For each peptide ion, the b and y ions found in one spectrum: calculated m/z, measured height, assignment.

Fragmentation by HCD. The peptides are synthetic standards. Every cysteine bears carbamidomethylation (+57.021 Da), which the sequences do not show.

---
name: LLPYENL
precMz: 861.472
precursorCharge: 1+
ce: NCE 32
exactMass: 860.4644
x: [132.1019, 227.1754, 246.1448, 324.2282, 375.1874, 487.2915, 538.2507, 616.3341, 635.3035, 748.3876]
int: [8, 10, 14, 4, 15, 1, 8, 2, 100, 6]
label: ["y1", "b2", "y2", "b3", "y3", "b4", "y4", "b5", "y5", "y6"]

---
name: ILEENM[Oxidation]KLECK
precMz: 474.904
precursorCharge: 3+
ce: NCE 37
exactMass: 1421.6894
x: [147.1128, 227.1754, 307.1435, 339.1862, 412.7039, 436.1860, 437.7206, 469.7253, 534.2466, 549.2701, 598.7679, 655.3099, 677.3651, 824.4005, 874.4339, 938.4434, 1067.4860, 1196.5286]
int: [34, 16, 100, 3, 4, 27, 10, 6, 8, 53, 10, 6, 32, 8, 20, 9, 7, 2]
label: ["y1", "b2", "y2", "y5++", "y6++", "y3", "b7++", "y7++", "y8++", "y4", "y9++", "y10++", "y5", "y6", "b7", "y7", "y8", "y9"]

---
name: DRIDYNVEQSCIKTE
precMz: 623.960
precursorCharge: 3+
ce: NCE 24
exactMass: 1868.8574
x: [148.0604, 249.1081, 272.1353, 325.6625, 332.1585, 369.1786, 377.2031, 385.2194, 389.1799, 433.2078, 438.7141, 490.2871, 497.7291, 500.2463, 503.2354, 547.2634, 567.2647, 610.7808, 650.3178, 663.3097, 690.7961, 737.3498, 747.3381, 777.3526, 811.3856, 861.9094, 865.4084, 876.4210, 994.4510, 1005.4636, 1093.5194, 1133.5222, 1220.5542, 1493.6689]
int: [20, 37, 2, 5, 2, 6, 38, 2, 22, 9, 28, 17, 7, 14, 19, 4, 8, 13, 21, 18, 2, 45, 3, 100, 3, 14, 43, 59, 25, 25, 1, 5, 2, 1]
label: ["y1", "y2", "b2", "y5++", "b5++", "y6++", "y3", "b3", "b6++", "y7++", "b7++", "y4", "y8++", "b4", "b8++", "y9++", "b9++", "b10++", "y5", "b5", "b11++", "y6", "b12++", "b6", "b13++", "b14++", "y7", "b7", "y8", "b8", "y9", "b9", "b10", "b12"]

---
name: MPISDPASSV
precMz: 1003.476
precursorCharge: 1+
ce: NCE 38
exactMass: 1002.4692
x: [118.0863, 205.1183, 229.1005, 292.1503, 342.1846, 363.1874, 429.2166, 460.2402, 544.2435, 575.2672, 641.2963, 872.4360]
int: [4, 17, 44, 15, 100, 5, 18, 52, 35, 2, 1, 2]
label: ["y1", "y2", "b2", "y3", "b3", "y4", "b4", "y5", "b5", "y6", "b6", "y9"]

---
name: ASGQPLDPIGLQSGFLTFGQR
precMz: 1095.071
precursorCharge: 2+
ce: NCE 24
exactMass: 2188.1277
x: [159.0764, 175.1190, 303.1775, 344.1565, 360.1990, 441.2092, 507.2674, 554.2933, 608.3151, 669.3203, 721.3992, 760.9146, 818.4281, 868.4676, 879.4570, 923.4965, 925.4890, 936.4785, 987.5258, 1012.5211, 1016.0366, 1049.5626, 1140.5796, 1177.6212, 1253.6637, 1264.6532, 1310.6852, 1423.7692, 1468.7430, 1520.8220, 1581.8271, 1635.8489, 1748.9330, 1845.9857]
int: [8, 6, 2, 35, 16, 3, 13, 21, 16, 65, 10, 13, 5, 3, 22, 100, 10, 5, 2, 16, 5, 10, 17, 5, 6, 3, 30, 2, 2, 60, 3, 13, 2, 10]
label: ["b2", "y1", "y2", "b4", "y3", "b5", "y4", "b6", "y5", "b7", "y6", "y14++", "y15++", "y7", "b9", "y17++", "y8", "b10", "y18++", "y9", "y19++", "b11", "y10", "b12", "y11", "b13", "y12", "y13", "b15", "y14", "b16", "y15", "y16", "y17"]

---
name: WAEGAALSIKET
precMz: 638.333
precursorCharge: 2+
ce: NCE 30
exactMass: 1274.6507
x: [120.0655, 249.1081, 258.1237, 377.2031, 387.1663, 444.1878, 490.2871, 515.2249, 577.3192, 578.8035, 586.2620, 690.4033, 699.3461, 761.4404, 786.3781, 832.4775, 889.4989, 1018.5415, 1089.5786, 1156.5997]
int: [9, 7, 100, 66, 24, 7, 18, 11, 44, 4, 9, 23, 7, 29, 4, 11, 44, 66, 39, 2]
label: ["y1", "y2", "b2", "y3", "b3", "b4", "y4", "b5", "y5", "b11++", "b6", "y6", "b7", "y7", "b8", "y8", "y9", "y10", "y11", "b11"]

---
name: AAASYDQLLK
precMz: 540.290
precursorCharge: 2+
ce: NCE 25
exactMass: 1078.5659
x: [143.0815, 147.1128, 214.1186, 260.1969, 301.1506, 373.2809, 390.2185, 433.7346, 464.2140, 469.2531, 501.3395, 504.7717, 616.3665, 779.4298, 820.3835, 866.4618, 933.4677, 937.4989, 1008.5360]
int: [79, 14, 26, 8, 11, 4, 7, 7, 1, 30, 7, 5, 25, 53, 3, 89, 3, 100, 7]
label: ["b2", "y1", "b3", "y2", "b4", "y3", "y6++", "y7++", "b5", "y8++", "y4", "y9++", "y5", "y6", "b8", "y7", "b9", "y8", "y9"]

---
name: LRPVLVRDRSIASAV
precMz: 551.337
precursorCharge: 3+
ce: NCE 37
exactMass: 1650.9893
x: [118.0863, 189.1234, 270.1924, 276.1554, 417.7873, 466.3136, 475.3007, 553.3513, 579.3977, 593.8488, 643.3830, 653.4093, 678.4661, 688.9279, 691.9094, 703.4097, 732.4439, 767.9625, 818.4366]
int: [24, 13, 19, 2, 4, 4, 14, 3, 4, 3, 6, 2, 1, 4, 100, 10, 2, 3, 4]
label: ["y1", "y2", "b2", "y3", "b7++", "b4", "b8++", "b9++", "b5", "y11++", "y12++", "b11++", "b6", "b12++", "y13++", "y7", "b13++", "b14++", "y8"]

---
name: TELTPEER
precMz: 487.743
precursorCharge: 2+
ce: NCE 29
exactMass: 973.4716
x: [175.1190, 231.0975, 265.6321, 304.1616, 316.1559, 344.1816, 433.2041, 445.2293, 530.2569, 631.3046, 744.3887, 873.4312]
int: [6, 83, 13, 13, 2, 14, 2, 7, 78, 53, 100, 4]
label: ["y1", "b2", "y4++", "y2", "y5++", "b3", "y3", "b4", "y4", "y5", "y6", "y7"]

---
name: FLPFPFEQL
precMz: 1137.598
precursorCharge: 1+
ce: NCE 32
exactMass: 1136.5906
x: [132.1019, 260.1605, 261.1598, 358.2125, 389.2031, 536.2715, 633.3243, 780.3926, 877.4454, 1006.5033]
int: [5, 16, 24, 14, 10, 7, 100, 24, 13, 5]
label: ["y1", "y2", "b2", "b3", "y3", "y4", "y5", "y6", "y7", "b8"]

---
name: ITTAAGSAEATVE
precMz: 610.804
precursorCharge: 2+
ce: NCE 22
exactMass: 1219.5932
x: [148.0604, 215.1390, 247.1288, 348.1765, 387.2238, 419.2137, 458.2609, 515.2824, 548.2562, 619.2933, 673.3515, 706.3254, 763.3469, 802.3941, 834.3840, 873.4312, 974.4789]
int: [100, 16, 52, 13, 6, 6, 10, 3, 6, 6, 10, 3, 3, 10, 6, 10, 16]
label: ["y1", "b2", "y2", "y3", "b4", "y4", "b5", "b6", "y5", "y6", "b8", "y7", "y8", "b9", "y9", "b10", "b11"]